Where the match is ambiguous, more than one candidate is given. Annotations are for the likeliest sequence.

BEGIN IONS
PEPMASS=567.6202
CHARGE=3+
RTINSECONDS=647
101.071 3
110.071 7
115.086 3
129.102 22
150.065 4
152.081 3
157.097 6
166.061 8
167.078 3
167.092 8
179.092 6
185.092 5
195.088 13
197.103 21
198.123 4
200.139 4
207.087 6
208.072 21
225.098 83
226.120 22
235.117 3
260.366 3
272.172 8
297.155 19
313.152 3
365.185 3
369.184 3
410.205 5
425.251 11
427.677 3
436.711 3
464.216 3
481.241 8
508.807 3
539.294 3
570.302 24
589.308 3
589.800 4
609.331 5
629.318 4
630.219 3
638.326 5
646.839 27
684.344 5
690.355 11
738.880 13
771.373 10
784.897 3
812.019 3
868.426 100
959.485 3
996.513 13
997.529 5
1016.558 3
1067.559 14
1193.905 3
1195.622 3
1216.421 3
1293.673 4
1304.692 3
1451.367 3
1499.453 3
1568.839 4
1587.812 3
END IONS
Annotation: 272.172: y2 +PR, 570.302: y5 +PSN, 684.344: y6 +N, 771.373: y7 +S, 868.426: y8 +P, 996.513: y9 +K, 1067.559: y10 +A, 1195.622: y11 +Q, 646.839: y12++ +P, 690.355: y13++ +S, 738.880: y14++ +P, 225.098: b2 +SH, 369.184: y3-NH3, 589.308: y11-H2O++, 589.800: y11-NH3++, 638.326: y12-NH3++, 207.087: b2-H2O, 197.103: a2, 157.097: int(PS-CO), 185.092: int(PS), 198.123: int(PQ-CO), 200.139: int(AK), 226.120: int(PQ), 235.117: int(HP), 297.155: int(PQA), 313.152: int(SPQ), 410.205: int(PSPQ), 425.251: int(PQAK), 481.241: int(PSPQA), 101.071: imm. Q, 110.071: imm. H
ID: SHPSPQAKPSNPSNPR
Match probability: 0.99
Chemical formula: C71H113N25O24; Theoretical neutral mass: 1699.8390 Da; Bond coverage: 11 of 15

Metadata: Sample conditions: run type: standard. Ion dissociation was performed by HCD. The peptides are synthetic standards.